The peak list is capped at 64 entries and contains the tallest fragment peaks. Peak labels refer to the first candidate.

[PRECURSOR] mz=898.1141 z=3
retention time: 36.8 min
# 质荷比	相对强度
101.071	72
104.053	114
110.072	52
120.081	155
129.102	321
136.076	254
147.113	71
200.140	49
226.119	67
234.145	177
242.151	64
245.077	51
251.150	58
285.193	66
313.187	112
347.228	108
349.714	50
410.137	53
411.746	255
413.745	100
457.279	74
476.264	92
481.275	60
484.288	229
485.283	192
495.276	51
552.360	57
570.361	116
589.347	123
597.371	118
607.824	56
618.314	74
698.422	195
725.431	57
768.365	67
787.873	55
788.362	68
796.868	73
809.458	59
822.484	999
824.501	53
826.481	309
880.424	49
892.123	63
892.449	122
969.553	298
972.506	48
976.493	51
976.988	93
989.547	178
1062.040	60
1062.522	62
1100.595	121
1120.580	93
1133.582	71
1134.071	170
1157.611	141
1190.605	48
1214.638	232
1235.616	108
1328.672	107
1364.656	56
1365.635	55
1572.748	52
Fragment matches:
147.113: y1+
234.145: y2+
347.228: y3+
484.288: y4+
597.371: y5+
725.431: y6+
822.484: y7+
411.746: y7++
969.553: y8+
485.283: y8++
1100.595: y9+
1157.611: y10+
1214.638: y11+
607.824: y11++
1328.672: y12+
1572.748: y14+
457.279: b5+
570.361: b6+
698.422: b7+
349.714: b7++
826.481: b8+
413.745: b8++
989.547: b9+
495.276: b9++
1120.580: b10+
1235.616: b11+
618.314: b11++
1364.656: b12+
768.365: b14++
796.868: b15++
129.102: y1-H2O+
552.360: b6-H2O+
809.458: b8-NH3+
972.506: b9-NH3+
787.873: b15-H2O++
788.362: b15-NH3++
101.071: a2+
200.140: a3+
892.123: parent-H2O+++
892.449: parent-NH3+++
226.119: int PQ
242.151: int LQ
245.077: int DE
251.150: int LH
285.193: int GVK
410.137: int YMD
476.264: int PQLH
589.347: int PQLHI
104.053: immonium M
110.072: immonium H
120.081: immonium F
136.076: immonium Y
Rank 1: AGVKTLQQYMDENGGMFPQLHISK - confident, 99%
Mass error: +2.1 ppm
Cleavages seen: 19 of 23
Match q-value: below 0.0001
Protein's organism: Cellulophaga lytica
Measured neutral mass: 2691.320 Da
Order not shown by the fragments: A1-T5

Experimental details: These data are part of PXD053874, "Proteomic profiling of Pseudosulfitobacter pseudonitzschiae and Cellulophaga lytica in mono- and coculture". The study covers Cellulophaga lytica and Pseudosulfitobacter pseudonitzschiae. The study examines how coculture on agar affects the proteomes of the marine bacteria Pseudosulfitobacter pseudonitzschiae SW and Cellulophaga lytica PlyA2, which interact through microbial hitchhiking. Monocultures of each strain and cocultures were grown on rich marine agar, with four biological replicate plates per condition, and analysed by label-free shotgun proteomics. Experimental condition: material: cells from agar colonies; medium: RMAR agar (1.2% agar). Proteins were proteolysed with trypsin. Instrument and fragmentation method: Orbitrap Exploris 480, HCD.